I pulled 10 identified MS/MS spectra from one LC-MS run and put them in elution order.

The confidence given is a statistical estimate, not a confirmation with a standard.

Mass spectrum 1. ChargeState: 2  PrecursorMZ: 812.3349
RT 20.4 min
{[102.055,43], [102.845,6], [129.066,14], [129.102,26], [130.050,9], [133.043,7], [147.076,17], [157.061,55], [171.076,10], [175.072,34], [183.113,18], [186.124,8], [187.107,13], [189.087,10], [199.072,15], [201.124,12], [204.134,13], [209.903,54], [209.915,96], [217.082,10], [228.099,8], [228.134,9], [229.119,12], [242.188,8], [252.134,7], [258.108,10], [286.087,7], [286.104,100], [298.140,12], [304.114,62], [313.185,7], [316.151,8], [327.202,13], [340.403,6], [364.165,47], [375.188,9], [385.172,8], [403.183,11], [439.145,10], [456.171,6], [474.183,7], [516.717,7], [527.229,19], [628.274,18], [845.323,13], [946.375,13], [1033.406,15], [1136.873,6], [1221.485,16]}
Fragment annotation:
204.134,y2 +GK
364.165,y3 +C(+57.02)
527.229,y4 +Y
628.274,y5 +T
845.323,y7 +GC(+57.02)
946.375,y8 +T
1033.406,y9 +S
1221.485,y11 +ST
175.072,b2 +SS
304.114,b3 +E
403.183,b4 +V
129.102,y1-H2O
186.124,y2-H2O
187.107,y2-NH3
157.061,b2-H2O
286.104,b3-H2O
385.172,b4-H2O
147.076,a2
375.188,a4
171.076,internal ST-H2O
189.087,internal ST
199.072,internal SE-H2O
201.124,internal EV-CO
217.082,internal SE
229.119,internal EV
298.140,internal SEV-H2O
316.151,internal SEV
102.055,immonium E
133.043,immonium C(cam)
Peptide candidates:
1) SSEVSTSTGC(+57.02)TYC(+57.02)GK: near certain
Modifications: carbamidomethylation on C10 and carbamidomethylation on C13 | Explained intensity: 67% | Backbone bonds with an ion: 10 of 14

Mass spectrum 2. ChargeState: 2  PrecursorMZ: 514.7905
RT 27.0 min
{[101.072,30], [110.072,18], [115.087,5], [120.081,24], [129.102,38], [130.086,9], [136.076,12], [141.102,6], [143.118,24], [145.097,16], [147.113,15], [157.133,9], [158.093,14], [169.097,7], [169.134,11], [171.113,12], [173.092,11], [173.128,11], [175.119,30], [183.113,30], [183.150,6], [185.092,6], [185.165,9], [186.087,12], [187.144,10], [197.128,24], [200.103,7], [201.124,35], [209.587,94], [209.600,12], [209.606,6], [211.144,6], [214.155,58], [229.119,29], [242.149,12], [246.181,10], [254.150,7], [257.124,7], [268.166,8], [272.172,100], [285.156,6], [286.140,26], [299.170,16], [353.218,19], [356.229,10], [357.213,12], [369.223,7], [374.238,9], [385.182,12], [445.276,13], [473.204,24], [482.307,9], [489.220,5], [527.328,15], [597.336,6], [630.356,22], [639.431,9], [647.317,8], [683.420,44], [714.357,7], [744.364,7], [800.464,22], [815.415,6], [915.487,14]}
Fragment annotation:
147.113,y1 +K
246.181,y2 +V
374.238,y3 +Q
445.276,y4 +A
630.356,y6 +NA
800.464,y8 +GL
915.487,y9 +D
229.119,b2 +LD
286.140,b3 +G
129.102,y1-H2O
130.086,y1-NH3
356.229,y3-H2O
357.213,y3-NH3
201.124,a2
101.072,immonium Q
Peptide candidates:
1) LDGLNAAQVK: near certain
Modifications: none | Explained intensity: 26% | Backbone bonds with an ion: 8 of 9

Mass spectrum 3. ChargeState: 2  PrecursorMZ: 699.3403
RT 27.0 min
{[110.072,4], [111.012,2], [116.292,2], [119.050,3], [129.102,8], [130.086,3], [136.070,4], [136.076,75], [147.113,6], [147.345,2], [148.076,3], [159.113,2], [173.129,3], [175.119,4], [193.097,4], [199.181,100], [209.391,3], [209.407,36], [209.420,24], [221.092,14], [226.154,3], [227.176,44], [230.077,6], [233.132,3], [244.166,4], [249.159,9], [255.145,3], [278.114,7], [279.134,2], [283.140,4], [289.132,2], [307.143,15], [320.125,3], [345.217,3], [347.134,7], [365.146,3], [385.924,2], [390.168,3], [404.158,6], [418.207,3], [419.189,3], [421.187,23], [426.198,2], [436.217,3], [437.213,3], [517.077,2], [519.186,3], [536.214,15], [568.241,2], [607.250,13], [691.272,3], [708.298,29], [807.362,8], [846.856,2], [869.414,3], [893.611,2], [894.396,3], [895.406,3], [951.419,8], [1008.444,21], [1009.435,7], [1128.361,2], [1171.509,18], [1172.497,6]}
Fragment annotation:
147.113,y1 +K
307.143,y2 +C(+57.02)
421.187,y3 +N
536.214,y4 +D
607.250,y5 +A
708.298,y6 +T
807.362,y7 +V
894.396,y8 +S
951.419,y9 +G
1008.444,y10 +G
1171.509,y11 +Y
227.176,b2 +IL
129.102,y1-H2O
130.086,y1-NH3
289.132,y2-H2O
404.158,y3-NH3
519.186,y4-NH3
691.272,y6-NH3
199.181,a2
193.097,internal YG-CO
221.092,internal YG
230.077,internal DN
278.114,internal YGG
365.146,internal YGGS
136.076,immonium Y
895.406,y8 isotope
Peptide candidates:
1) ILYGGSVTADNC(+57.02)K: near certain
Modifications: carbamidomethylation on C12 | Explained intensity: 71% | Backbone bonds with an ion: 11 of 12

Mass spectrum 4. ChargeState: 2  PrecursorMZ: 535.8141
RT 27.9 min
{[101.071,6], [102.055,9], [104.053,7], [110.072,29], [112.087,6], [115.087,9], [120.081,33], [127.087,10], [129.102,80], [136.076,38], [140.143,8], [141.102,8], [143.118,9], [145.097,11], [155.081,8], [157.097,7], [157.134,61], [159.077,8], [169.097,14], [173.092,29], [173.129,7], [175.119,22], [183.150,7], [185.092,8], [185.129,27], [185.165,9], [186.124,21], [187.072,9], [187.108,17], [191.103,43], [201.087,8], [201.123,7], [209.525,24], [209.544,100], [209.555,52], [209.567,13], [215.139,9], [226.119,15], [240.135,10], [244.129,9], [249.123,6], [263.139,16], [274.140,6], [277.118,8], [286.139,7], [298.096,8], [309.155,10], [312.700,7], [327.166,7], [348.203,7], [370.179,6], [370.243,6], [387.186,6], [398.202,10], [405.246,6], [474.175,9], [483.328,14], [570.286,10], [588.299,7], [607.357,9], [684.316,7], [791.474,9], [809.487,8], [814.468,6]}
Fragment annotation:
191.103,y2 +TA
588.299,y7
185.129,b2 +AL
370.243,b4 +GK
483.328,b5 +L
809.487,b9
405.246,b9²⁺
173.092,y2-H2O
244.129,y3-H2O
570.286,y7-H2O
791.474,b9-H2O
157.134,a2
226.119,internal PGA
274.140,internal TAT
327.166,internal PGAT
398.202,internal PGATA
Peptide candidates:
1) ALGKLPGATATA: very likely
Modifications: none | Explained intensity: 27% | Backbone bonds with an ion: 5 of 11

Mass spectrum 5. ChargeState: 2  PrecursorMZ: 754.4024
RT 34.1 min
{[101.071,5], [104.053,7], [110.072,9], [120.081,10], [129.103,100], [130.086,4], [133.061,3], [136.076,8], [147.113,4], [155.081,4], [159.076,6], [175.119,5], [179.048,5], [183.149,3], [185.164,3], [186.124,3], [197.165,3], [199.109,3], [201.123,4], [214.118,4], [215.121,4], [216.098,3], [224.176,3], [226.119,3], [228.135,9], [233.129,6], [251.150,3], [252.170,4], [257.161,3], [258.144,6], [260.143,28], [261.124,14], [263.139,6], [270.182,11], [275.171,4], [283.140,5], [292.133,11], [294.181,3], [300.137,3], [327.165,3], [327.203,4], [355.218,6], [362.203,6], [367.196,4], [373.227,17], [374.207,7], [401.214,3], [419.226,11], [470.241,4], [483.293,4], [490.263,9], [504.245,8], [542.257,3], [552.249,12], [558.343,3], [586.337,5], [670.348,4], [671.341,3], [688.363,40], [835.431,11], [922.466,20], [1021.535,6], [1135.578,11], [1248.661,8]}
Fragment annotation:
147.113,y1 +K
275.171,y2 +Q
362.203,y3 +S
419.226,y4 +G
490.263,y5 +A
688.363,y7 +PT
835.431,y8 +F
922.466,y9 +S
1021.535,y10 +V
1135.578,y11 +N
1248.661,y12 +I
260.143,b2 +MK
373.227,b3 +I
586.337,b5 +NV
129.103,y1-H2O
130.086,y1-NH3
257.161,y2-H2O
258.144,y2-NH3
401.214,y4-H2O
670.348,y7-H2O
671.341,y7-NH3
355.218,b3-H2O
470.241,b4-NH3
558.343,a5
186.124,internal NV-CO
199.109,internal PT
214.118,internal NV
216.098,internal SQ
228.135,internal IN
327.165,internal PTAG
327.203,internal INV
542.257,internal PTAGSQ
101.071,immonium Q
104.053,immonium M
120.081,immonium F
Peptide candidates:
1) MKINVSFPTAGSQK: near certain
Modifications: none | Explained intensity: 70% | Backbone bonds with an ion: 11 of 13

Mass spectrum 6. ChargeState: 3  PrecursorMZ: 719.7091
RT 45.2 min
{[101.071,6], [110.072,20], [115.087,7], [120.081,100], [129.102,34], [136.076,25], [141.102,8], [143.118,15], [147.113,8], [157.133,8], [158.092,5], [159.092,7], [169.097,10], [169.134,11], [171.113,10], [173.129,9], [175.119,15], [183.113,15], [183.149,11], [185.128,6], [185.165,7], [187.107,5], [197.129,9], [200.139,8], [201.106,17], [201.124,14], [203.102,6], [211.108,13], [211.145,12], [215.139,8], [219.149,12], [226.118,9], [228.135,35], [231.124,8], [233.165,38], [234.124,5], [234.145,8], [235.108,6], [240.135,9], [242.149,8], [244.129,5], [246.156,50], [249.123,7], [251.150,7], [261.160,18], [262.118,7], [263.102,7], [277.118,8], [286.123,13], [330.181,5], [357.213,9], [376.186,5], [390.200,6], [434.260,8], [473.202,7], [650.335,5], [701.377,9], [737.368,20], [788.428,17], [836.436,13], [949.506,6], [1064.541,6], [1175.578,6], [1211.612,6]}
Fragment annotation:
175.119,y1 +R
246.156,y2 +A
788.428,y8
1175.578,y12
261.160,b2 +IF
390.200,b3 +E
158.092,y1-NH3
233.165,a2
226.118,internal VSG-H2O
244.129,internal VSG
357.213,internal VSGL
376.186,internal FEV
110.072,immonium H
120.081,immonium F
Peptide candidates:
1) IFEVDKHIGC(+57.02)AVSGLVADAR: very likely
Modifications: carbamidomethylation on C10 | Explained intensity: 37% | Backbone bonds with an ion: 6 of 19
Looks chimeric with: LNFDLVSTDSLSK (2+, m/z 719.87): y1 147.113, b2 228.135, y2 234.145, y4 434.260, y6 650.335, y7 737.368, y8 836.436, y11 1211.612

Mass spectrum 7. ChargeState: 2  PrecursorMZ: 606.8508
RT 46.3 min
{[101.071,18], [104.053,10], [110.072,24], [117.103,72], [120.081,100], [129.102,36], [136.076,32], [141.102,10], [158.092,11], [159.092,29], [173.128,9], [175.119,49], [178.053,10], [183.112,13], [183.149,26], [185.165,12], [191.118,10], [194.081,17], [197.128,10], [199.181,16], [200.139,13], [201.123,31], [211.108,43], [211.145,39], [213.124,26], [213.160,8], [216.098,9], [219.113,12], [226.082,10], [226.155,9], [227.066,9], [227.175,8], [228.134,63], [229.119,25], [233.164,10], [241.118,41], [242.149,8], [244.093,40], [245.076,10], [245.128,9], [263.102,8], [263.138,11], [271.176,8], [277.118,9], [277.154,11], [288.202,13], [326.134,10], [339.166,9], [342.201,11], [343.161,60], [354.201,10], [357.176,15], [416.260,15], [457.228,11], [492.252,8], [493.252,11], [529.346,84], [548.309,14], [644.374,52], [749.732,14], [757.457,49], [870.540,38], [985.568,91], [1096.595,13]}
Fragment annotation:
175.119,y1 +R
288.202,y2 +I
416.260,y3 +Q
529.346,y4 +L
644.374,y5 +D
757.457,y6 +L
870.540,y7 +L
985.568,y8 +D
228.134,b2 +VQ
343.161,b3 +D
158.092,y1-NH3
271.176,y2-NH3
1096.595,y9-NH3
548.309,y9-H2O²⁺
211.108,b2-NH3
326.134,b3-NH3
200.139,a2
199.181,internal LL-CO
201.123,internal DL-CO
216.098,internal QD-CO
227.175,internal LL
229.119,internal DL
242.149,internal LQ
244.093,internal QD
342.201,internal DLL
357.176,internal QDL
457.228,internal DLLD
101.071,immonium Q
Peptide candidates:
1) VQDLLDLQIR: near certain
Modifications: none | Explained intensity: 54% | Backbone bonds with an ion: 8 of 9

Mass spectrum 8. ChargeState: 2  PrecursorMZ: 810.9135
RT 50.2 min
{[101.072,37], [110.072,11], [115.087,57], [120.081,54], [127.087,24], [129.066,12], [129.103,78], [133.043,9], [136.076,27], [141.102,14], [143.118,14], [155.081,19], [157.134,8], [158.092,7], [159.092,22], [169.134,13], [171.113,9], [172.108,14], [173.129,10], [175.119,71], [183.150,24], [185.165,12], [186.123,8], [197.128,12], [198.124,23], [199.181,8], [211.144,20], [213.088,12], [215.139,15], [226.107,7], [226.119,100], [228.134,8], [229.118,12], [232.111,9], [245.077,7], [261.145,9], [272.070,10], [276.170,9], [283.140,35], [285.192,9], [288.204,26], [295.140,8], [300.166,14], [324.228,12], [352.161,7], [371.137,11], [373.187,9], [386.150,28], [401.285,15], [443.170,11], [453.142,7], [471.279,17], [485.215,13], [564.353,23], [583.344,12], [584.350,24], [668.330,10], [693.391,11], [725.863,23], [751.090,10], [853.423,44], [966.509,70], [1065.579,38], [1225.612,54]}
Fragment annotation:
175.119,y1 +R
288.204,y2 +I
401.285,y3 +I
564.353,y4 +Y
693.391,y5 +E
853.423,y6 +C(+57.02)
966.509,y7 +L
1065.579,y8 +V
1225.612,y9 +C(+57.02)
725.863,y11²⁺ +PQ
171.113,b2 +IG
158.092,y1-NH3
668.330,y10-H2O²⁺
143.118,a2
283.140,internal GPQ
386.150,internal PQC(+57.02)
443.170,internal GPQC(+57.02)
453.142,internal C(+57.02)EY
485.215,internal PQC(+57.02)V
101.072,immonium Q
133.043,immonium C(cam)
136.076,immonium Y
Peptide candidates:
1) IGPQC(+57.02)VLC(+57.02)EYIIR: near certain
Modifications: carbamidomethylation on C5 and carbamidomethylation on C8 | Explained intensity: 43% | Backbone bonds with an ion: 10 of 12

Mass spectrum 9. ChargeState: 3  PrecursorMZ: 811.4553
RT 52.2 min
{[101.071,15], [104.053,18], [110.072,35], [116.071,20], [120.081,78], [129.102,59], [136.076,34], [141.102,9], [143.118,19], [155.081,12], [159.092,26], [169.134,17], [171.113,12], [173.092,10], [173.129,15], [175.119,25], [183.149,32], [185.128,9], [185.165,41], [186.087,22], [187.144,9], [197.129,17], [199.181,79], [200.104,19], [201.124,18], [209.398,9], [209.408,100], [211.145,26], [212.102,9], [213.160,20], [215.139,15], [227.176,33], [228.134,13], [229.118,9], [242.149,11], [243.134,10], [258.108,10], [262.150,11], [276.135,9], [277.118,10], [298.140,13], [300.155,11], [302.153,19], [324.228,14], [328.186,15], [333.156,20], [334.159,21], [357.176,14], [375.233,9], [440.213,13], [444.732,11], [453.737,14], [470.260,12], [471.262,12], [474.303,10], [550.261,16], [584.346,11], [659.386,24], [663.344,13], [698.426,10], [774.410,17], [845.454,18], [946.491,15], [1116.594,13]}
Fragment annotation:
175.119,y1 +R
262.150,y2 +S
375.233,y3 +L
474.303,y4 +V
659.386,y6 +GQ
774.410,y7 +D
845.454,y8 +A
946.491,y9 +T
1116.594,y11 +GL
227.176,b2 +II
324.228,b3 +P
584.346,y5-H2O
199.181,a2
242.149,internal IAG
550.261,internal PIDSH
663.344,internal PIDSHI
101.071,immonium Q
110.072,immonium H
Peptide candidates:
1) IIPIDSHIGVSIAGLTADGQVLSR: very likely
Modifications: none | Explained intensity: 29% | Backbone bonds with an ion: 11 of 23

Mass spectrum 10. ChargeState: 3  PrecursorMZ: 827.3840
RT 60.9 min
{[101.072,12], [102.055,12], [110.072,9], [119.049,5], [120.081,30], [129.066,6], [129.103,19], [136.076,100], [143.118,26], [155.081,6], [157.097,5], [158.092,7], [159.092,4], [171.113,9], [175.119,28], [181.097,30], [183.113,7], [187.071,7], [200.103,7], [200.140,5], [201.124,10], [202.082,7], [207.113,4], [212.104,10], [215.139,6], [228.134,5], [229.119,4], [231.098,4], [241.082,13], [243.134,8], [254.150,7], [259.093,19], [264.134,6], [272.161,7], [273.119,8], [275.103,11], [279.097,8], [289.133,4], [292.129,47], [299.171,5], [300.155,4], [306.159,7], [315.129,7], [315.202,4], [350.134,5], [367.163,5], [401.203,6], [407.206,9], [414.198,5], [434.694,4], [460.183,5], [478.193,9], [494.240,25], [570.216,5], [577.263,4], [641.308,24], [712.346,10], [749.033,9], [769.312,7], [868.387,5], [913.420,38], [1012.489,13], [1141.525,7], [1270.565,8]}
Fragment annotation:
175.119,y1 +R
306.159,y2 +M
407.206,y3 +T
494.240,y4 +S
641.308,y5 +F
712.346,y6 +A
913.420,y8 +SN
1012.489,y9 +V
1141.525,y10 +E
1270.565,y11 +E
292.129,b2 +YQ
570.216,b4 +YD
769.312,b6 +AQ
868.387,b7 +V
158.092,y1-NH3
289.133,y2-NH3
275.103,b2-NH3
264.134,a2
143.118,internal VA-CO
171.113,internal VA
187.071,internal DA
200.103,internal AQ
200.140,internal QV-CO
201.124,internal EV-CO
202.082,internal SN
215.139,internal IE-CO
228.134,internal QV
229.119,internal EV
231.098,internal EE-CO
241.082,internal EE-H2O
243.134,internal IE
254.150,internal VAT-H2O
259.093,internal EE
272.161,internal VAT
273.119,internal SNA
279.097,internal YD
299.171,internal AQV
300.155,internal GIE
315.129,internal DAQ
350.134,internal YDA
401.203,internal TGIE
414.198,internal DAQV
478.193,internal QYDA
101.072,immonium Q
102.055,immonium E
120.081,immonium F
136.076,immonium Y
Peptide candidates:
1) YQYDAQVATGIEEVSNAFSTMR: near certain
Modifications: none | Explained intensity: 82% | Backbone bonds with an ion: 14 of 21

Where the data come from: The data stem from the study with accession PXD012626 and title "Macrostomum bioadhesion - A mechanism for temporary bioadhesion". Derived from Macrostomum lignano. The sample: strain: DV1. Digest: trypsin. Which instrument and fragmentation? Q Exactive and HCD.